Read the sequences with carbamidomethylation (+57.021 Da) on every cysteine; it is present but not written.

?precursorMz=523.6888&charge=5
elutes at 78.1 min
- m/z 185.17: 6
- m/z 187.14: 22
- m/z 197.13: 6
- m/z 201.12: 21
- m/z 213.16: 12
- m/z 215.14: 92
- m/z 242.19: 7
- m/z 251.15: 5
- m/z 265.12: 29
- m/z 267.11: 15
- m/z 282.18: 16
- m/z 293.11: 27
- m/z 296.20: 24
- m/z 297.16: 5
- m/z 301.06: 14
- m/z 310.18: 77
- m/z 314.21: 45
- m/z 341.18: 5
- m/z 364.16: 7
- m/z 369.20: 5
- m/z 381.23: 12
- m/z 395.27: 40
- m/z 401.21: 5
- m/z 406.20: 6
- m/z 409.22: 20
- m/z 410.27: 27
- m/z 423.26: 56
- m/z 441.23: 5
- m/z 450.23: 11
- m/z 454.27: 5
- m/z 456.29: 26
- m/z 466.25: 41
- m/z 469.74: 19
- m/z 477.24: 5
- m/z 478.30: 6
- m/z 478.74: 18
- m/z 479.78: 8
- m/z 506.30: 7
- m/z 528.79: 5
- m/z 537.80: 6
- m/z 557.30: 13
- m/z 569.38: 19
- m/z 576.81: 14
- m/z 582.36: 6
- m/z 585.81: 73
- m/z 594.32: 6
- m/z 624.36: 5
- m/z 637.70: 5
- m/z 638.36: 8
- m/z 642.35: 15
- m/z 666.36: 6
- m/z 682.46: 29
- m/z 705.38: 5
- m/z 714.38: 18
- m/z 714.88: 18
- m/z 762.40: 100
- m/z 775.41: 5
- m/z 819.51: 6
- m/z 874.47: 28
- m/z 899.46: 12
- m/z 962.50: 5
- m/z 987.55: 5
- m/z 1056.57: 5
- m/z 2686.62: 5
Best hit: YELKPGSVISLGSLGTLHPAQPGHR
Est. probability: 99%
Next best: none
Molecular formula: C117H188N34O34; Precursor mass error: +1.9 ppm; Bonds covered: 15 of 24; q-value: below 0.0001; From protein: Hydratase/decarboxylase (Pden_0828, A1B096); Protein positions: 235-259; Organism: Paracoccus denitrificans
Ion assignments: a(2) = 265.12, b(2) = 293.11, int(ISL-H2O) = 296.20, int(PAQ) = 297.16, int(ISL) = 314.21, int(PGSV) = 341.18, y(3) = 369.20, b(3) = 406.20, int(GTLH) = 409.22, y(8)++ = 450.23, int(PGSVI) = 454.27, y(4) = 466.25, b(10)-H2O++ = 528.79, b(10)++ = 537.80, y(10)++ = 557.30, y(11)-H2O++ = 576.81, y(11)++ = 585.81, y(5) = 594.32, y(12)++ = 642.35, b(13)++ = 666.36, y(14)-H2O++ = 705.38, y(14)++ = 714.38, y(14)++ iso1 = 714.88, y(7) = 762.40, b(7) = 775.41, b(8) = 874.47, y(8) = 899.46, b(9) = 987.55, b(10)-H2O = 1056.57

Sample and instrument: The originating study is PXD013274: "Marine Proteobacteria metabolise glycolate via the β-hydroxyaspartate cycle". Species: Paracoccus denitrificans PD1222. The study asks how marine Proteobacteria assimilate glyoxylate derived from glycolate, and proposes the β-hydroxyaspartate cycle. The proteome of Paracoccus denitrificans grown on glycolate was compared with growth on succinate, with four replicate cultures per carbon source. Conditions of this sample: strain: PD1222; material: cells; time: mid-exponential phase; extract: SDS lysate, tryptic peptides (SP3). Proteolysis was carried out with trypsin. The instrument used was Q Exactive.